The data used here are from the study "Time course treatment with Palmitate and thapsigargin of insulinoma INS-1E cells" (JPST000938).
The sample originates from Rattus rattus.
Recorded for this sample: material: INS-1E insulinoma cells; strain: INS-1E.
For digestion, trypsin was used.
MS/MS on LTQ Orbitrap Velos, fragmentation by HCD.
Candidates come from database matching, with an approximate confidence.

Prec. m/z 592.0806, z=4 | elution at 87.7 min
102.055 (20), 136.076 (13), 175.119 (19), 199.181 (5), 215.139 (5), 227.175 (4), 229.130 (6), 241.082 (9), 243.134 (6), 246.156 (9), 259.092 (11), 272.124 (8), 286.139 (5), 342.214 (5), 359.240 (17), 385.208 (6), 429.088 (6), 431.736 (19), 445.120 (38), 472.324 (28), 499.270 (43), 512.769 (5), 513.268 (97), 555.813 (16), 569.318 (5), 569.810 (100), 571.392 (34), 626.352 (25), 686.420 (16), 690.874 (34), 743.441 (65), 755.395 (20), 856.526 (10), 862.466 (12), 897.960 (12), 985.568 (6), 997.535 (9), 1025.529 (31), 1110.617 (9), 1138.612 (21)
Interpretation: (itraq8)-RQESGYLIEEIGDVLLAR
Probability correct: 0.99
Other candidates: none
Calculated mass: 2364.2956 Da
Error: -1.0 ppm
Intensity explained: 86%
Order not shown by the fragments: R1-G5
Peak annotations:
ion	m/z
y1	175.119
y2	246.156
y3	359.240
y4	472.324
y5	571.392
y6	686.420
y7	743.441
y8	856.526
y9	985.568
b5	862.466
b5^2	431.736
b6	1025.529
b6^2	513.268
b7	1138.612
b7^2	569.810
b8^2	626.352
b9^2	690.874
b10^2	755.395
b13^2	897.960
y2-NH3	229.130
y3-NH3	342.214
a6	997.535
a7	1110.617
LI-CO internal	199.181
IE-CO internal	215.139
LI internal	227.175
EE-H2O internal	241.082
IE internal	243.134
EE internal	259.092
GDV internal	272.124
IGD internal	286.139
IGDV internal	385.208
E immonium	102.055
Y immonium	136.076